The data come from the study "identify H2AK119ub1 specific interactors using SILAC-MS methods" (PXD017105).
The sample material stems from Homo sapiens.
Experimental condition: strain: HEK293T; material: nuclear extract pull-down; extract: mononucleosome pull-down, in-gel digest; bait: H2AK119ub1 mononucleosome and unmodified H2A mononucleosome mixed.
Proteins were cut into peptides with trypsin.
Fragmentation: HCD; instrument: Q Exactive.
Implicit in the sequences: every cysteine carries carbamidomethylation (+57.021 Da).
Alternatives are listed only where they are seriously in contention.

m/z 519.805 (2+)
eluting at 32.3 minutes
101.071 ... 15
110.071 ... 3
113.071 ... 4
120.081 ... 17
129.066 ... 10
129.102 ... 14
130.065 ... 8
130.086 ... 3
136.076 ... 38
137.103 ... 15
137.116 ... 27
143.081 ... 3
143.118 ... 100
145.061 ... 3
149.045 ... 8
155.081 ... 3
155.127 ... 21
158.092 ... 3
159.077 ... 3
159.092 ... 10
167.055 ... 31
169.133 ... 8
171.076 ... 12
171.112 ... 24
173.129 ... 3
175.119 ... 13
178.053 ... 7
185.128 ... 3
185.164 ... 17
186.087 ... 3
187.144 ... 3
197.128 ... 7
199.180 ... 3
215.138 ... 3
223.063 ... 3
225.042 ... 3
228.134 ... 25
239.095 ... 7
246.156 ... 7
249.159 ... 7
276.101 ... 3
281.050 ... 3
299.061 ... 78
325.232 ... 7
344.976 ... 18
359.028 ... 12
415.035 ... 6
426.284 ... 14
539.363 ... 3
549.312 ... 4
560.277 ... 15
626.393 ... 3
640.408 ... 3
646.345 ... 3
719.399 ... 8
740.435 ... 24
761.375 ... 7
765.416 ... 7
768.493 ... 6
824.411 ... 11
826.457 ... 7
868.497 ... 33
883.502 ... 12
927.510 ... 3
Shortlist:
  GIGAGGSITGLK(+8) (confidence 99%)
Bond coverage: 8 of 11
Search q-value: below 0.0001
Organism: Homo sapiens
Observed mass: 1037.595 Da
Annotation:
155.127	y1+
325.232	y3+
426.284	y4+
539.363	y5+
626.393	y6+
740.435	y8+
868.497	y10+
171.112	b2+
228.134	b3+
137.116	y1-H2O+
143.118	a2+
186.087	internal-GAG